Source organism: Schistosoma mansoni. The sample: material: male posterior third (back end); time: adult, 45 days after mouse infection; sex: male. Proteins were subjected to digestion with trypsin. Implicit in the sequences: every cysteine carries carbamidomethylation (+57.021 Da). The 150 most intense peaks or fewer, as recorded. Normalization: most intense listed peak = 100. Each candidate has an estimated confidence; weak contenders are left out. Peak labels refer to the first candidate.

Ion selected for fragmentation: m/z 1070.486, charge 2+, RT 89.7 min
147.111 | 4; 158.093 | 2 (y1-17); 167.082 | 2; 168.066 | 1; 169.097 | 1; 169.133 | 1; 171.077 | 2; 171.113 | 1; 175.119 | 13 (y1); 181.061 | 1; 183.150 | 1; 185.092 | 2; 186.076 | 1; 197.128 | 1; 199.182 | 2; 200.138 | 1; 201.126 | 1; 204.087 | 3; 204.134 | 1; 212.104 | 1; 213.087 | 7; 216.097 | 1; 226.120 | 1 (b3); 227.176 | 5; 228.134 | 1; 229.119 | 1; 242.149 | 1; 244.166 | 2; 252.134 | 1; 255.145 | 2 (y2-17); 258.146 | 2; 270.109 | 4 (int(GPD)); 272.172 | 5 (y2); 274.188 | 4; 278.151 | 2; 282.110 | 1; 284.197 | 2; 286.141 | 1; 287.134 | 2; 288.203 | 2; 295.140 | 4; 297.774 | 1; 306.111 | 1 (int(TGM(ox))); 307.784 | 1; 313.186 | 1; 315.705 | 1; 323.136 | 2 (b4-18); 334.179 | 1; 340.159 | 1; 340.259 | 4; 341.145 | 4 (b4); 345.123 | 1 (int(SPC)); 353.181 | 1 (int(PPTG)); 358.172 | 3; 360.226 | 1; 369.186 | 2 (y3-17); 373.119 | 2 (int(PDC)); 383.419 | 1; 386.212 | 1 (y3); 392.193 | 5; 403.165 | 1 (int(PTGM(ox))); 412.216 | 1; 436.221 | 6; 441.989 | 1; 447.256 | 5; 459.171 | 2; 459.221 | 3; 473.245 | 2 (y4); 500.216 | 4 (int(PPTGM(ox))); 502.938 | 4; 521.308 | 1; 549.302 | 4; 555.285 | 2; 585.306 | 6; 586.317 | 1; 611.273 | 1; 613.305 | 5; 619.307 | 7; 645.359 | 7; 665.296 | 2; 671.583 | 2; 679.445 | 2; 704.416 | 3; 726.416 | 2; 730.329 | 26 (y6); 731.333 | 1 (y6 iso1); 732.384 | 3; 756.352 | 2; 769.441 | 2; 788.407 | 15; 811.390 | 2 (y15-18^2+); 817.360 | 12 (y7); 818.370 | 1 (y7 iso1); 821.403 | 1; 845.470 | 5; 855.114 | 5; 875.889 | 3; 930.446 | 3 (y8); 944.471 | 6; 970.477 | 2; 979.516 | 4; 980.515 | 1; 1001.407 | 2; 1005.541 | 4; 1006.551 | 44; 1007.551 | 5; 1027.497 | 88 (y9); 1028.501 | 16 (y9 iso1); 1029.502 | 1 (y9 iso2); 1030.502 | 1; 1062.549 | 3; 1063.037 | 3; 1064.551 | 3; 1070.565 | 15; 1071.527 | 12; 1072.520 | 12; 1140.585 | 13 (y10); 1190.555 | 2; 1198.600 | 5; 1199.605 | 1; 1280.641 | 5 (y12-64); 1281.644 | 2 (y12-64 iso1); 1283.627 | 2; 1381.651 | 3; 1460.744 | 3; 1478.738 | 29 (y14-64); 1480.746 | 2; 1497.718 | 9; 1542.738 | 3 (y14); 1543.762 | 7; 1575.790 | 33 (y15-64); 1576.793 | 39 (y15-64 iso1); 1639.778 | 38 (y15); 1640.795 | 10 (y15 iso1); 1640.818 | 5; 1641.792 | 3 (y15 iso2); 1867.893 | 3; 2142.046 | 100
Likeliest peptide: AGPDCPPTGM(ox)IPLSPCSNPR
Confidence in the match: 0.99
Chemical formula: C88H142N26O30S3; Theoretical neutral mass: 2138.9547 Da; Matched intensity: 45%; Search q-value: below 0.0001; Order not shown by the fragments: A1-P3, P7-M10, P15-C16